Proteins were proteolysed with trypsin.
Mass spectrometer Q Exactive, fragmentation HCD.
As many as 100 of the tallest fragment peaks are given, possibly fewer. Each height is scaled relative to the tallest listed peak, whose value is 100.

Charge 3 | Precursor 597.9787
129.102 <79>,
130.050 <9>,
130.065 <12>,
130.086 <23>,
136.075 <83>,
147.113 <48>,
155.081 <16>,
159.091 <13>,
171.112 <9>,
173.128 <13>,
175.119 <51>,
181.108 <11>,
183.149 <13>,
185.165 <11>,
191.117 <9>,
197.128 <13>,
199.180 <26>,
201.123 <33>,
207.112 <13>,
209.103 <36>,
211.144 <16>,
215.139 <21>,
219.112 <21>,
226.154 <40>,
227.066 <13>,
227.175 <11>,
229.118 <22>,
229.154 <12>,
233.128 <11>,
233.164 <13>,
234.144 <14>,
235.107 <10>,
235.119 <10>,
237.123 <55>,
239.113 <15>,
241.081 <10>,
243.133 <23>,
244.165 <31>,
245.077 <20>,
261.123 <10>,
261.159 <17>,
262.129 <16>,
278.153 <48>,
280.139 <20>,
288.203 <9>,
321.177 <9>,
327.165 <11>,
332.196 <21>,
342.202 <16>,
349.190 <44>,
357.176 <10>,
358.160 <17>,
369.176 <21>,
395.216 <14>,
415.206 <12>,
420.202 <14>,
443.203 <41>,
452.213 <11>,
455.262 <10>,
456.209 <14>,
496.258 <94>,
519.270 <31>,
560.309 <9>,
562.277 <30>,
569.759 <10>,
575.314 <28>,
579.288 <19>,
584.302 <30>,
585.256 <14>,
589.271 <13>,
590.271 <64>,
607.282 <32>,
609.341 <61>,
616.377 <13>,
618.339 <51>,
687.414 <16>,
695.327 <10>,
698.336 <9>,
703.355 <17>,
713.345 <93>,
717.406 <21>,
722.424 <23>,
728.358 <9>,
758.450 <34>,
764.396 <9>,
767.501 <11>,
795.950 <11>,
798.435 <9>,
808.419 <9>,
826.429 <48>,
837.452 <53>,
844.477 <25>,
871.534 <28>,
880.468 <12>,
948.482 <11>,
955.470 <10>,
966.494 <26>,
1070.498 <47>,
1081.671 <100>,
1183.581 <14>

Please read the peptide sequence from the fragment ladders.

Neutral precursor mass: 1790.914 Da, from m/z 597.9787 at charge 3+.

The y ions, taken from the C-terminus, build up from water plus a proton (19.018):
y1 147.113: +128.095 = K
y2 278.153: +131.040 = M
y3 349.190: +71.037 = A
y4 496.258: +147.068 = F
y5 609.341: +113.083 = L/I
y6 722.424: +113.083 = L/I
y7 837.452: +115.028 = D
y8 966.494: +129.042 = E
From the last y ion up to MH+: 825.43 = an unassigned stretch

We read the b series from the N-terminus, starting from a proton (1.007):
b2 226.154: +225.147 = a gap (could be K + P, in either order)
b4 455.262: +229.108 = a gap (could be Q + T, in either order)
b5 584.302: +129.040 = E
b6 713.345: +129.043 = E
b7 826.429: +113.084 = L/I
b8 955.470: +129.041 = E
b9 1070.498: +115.028 = D
b10 1183.581: +113.083 = L/I

Sequence with mass gaps: [gap 225.147][gap 229.108]EELEDLLFAMK. I and L are not distinguished.

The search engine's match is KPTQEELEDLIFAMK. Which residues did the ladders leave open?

Gap 225.147 -> KP (225.148)
Gap 229.108 -> TQ (229.106)
The whole peptide comes to 1790.912 Da, against 1790.914 measured.

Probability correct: 99%
Peak identities:
ion	m/z
y4	496.258
b6	713.345
y1-H2O	129.102
y5	609.341
y7	837.452
b7	826.429
y1	147.113
y2	278.153
b9	1070.498
y3	349.190
b2	226.154
b5	584.302
y8	966.494
y6	722.424
y1-NH3	130.086
internal-IFA	332.196
internal-LED	358.160
internal-DLI	342.202
b10	1183.581
internal-PTQE	456.209
y8-H2O	948.482
internal-PTQ	327.165
b8	955.470
b4	455.262
b6++	357.176
y2-NH3	261.123
b7-H2O	808.419
internal-PTQEEL	698.336
a7	798.435